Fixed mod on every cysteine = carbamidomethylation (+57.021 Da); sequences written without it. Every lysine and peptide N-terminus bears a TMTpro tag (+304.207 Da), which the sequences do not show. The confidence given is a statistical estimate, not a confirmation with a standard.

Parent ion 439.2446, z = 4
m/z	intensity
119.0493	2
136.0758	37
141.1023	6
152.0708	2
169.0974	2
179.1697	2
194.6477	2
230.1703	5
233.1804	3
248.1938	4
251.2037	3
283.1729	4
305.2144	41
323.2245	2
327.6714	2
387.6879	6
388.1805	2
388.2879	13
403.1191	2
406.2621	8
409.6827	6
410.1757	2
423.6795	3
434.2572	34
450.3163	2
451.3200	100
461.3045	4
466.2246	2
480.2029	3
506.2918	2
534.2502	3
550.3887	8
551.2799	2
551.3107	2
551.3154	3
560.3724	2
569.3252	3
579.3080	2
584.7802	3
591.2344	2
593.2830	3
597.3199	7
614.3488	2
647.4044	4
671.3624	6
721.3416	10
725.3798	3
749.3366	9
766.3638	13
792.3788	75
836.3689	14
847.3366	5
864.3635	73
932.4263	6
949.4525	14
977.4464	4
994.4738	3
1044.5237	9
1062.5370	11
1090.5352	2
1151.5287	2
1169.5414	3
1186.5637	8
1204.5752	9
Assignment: EYQDLLNVK with an aluminium ion in place of three protons (+23.958 Da) (unlocalised)
P(correct): 90%
Not ruled out: none close
Annotated peaks: 451.3200: y1 | 550.3887: y2 | 434.2572: b1 | 597.3199: b2 | 725.3798: b3 | 864.3635: b4 | 977.4464: b5 | 1090.5352: b6 | 1204.5752: b7 | 647.4044: y3-NH3 | 506.2918: y6-H2O++ | 579.3080: b2-H2O | 847.3366: b4-NH3 | 1186.5637: b7-H2O | 406.2621: a1 | 569.3252: a2 | 836.3689: a4 | 949.4525: a5 | 1062.5370: a6 | 480.2029: internal-D(+23.96)LLN | 136.0758: imm Y | 305.2144: cleaved tag

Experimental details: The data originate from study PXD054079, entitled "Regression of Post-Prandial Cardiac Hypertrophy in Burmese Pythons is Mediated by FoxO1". The sample analysed here came from Python bivittatus. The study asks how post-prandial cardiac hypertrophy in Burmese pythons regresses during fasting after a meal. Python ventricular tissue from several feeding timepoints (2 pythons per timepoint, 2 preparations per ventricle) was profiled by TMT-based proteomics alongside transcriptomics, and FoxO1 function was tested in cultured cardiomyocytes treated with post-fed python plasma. The sample: material: heart ventricle tissue; mixed: pooled feeding timepoints (TMT multiplex). Protease: trypsin. Instrument: Q Exactive HF-X. The peak lists were processed by MaxQuant, which moves fragments of known charge to their 1+ m/z.